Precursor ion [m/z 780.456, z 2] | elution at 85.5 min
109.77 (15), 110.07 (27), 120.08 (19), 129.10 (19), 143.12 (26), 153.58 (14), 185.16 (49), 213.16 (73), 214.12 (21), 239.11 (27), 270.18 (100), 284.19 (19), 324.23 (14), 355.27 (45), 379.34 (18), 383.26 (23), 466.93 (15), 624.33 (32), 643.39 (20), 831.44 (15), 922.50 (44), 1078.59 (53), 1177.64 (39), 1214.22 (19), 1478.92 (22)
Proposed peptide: VLGIVGVGQIGGYLSK
Confidence: 0.90
Modifications: none
Calculated monoisotopic mass: 1558.9083 Da
Bonds covered: 6 of 15
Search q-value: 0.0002
Assigned peaks: y6 (624.33), y9 (922.50), y11 (1078.59), y12 (1177.64), b2 (213.16), b3 (270.18), b4 (383.26), y1-H2O (129.10), a2 (185.16), a4 (355.27), internal-GVG (214.12), internal-LGI (284.19)

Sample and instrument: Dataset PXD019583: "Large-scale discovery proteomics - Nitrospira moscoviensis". Organism(s): Nitrospira moscoviensis. Cleaved with trypsin. Acquisition instrument: Q Exactive.